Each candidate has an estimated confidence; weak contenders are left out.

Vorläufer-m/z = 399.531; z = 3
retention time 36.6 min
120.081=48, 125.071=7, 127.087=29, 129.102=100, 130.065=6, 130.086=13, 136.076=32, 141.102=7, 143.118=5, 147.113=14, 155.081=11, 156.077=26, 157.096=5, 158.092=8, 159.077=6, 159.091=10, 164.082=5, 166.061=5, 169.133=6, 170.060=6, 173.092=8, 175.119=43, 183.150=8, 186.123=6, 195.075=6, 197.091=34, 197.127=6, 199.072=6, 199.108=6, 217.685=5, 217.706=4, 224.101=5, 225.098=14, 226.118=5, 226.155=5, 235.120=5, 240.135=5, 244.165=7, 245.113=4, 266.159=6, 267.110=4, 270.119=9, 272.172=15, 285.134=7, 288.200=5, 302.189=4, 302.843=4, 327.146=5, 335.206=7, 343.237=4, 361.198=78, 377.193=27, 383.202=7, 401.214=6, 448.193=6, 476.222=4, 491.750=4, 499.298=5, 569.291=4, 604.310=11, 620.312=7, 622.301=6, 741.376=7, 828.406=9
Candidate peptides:
1) VDGPSHKDWR [firm]
Chemical formula: C52H77N17O16 | Calculated mass: 1195.5734 Da | Intensity explained: 27% | Cleavages seen: 7 of 9 | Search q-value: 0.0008 | Protein: Glyceraldehyde-3-phosphate dehydrogenase (AnigIFM63604_009208, A0A9W6EET6) | Location: 187-196
Fragment annotation:
  175.119 y1
  361.198 y2
  476.222 y3
  604.310 y4
  741.376 y5
  828.406 y6
  491.750 y8(2+)
  158.092 y1-17
  197.091 b2-18
  159.091 imm. W

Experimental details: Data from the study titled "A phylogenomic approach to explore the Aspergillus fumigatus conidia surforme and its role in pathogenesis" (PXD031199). Sample conditions: material: conidial surface peptides (trypsin shaving); medium: potato dextrose agar. The digestion used trypsin. Measurements were performed with Q Exactive HF as the instrument.